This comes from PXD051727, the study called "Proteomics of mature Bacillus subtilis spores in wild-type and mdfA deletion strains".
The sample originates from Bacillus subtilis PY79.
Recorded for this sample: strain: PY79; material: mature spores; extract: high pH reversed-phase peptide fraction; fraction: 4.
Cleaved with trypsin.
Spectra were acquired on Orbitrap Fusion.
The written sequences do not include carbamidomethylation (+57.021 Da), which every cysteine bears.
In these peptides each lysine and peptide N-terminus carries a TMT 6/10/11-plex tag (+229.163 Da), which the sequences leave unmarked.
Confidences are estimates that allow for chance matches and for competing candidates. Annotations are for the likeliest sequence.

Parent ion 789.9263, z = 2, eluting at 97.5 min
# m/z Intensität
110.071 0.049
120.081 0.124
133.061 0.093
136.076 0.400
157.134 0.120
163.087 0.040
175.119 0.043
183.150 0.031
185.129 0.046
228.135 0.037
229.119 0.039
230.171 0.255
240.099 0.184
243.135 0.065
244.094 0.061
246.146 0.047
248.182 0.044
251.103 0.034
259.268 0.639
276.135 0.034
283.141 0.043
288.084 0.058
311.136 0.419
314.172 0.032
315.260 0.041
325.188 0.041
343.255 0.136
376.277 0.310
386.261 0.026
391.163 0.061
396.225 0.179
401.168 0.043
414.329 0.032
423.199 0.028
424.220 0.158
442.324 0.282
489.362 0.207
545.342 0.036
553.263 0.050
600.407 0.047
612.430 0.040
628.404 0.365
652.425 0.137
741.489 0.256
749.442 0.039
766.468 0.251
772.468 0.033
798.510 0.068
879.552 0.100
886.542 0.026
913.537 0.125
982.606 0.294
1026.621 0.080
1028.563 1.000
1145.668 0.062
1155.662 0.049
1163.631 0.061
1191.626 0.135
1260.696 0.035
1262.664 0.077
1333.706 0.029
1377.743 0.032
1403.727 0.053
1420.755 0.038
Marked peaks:
  133.06 y1 +N
  246.15 y2 +L
  343.26 b1 +L
  442.32 b2 +V
  628.40 b3 +W
  741.49 b4 +L
  798.51 b5 +G
  913.54 b6 +D
  1028.56 b7 +D
  1191.63 b8 +Y
  1262.66 b9 +A
  1333.71 b10 +A
  228.14 y2-H2O
  229.12 y2-NH3
  315.26 a1
  414.33 a2
  600.41 a3
  1163.63 a8
  288.08 internal GDD
  401.17 internal LGDD
  136.08 imm Y
  230.17 tag ion
Rank 1: LVWLGDDYAALN (very high, 99%)
Elemental formula: C71[13C]4H112N15[15N]O21; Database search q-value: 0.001; Source protein: Spore coat protein B (cotB, P07789); Cleavage: one end was not made by the enzyme; Residues the ladder does not order: none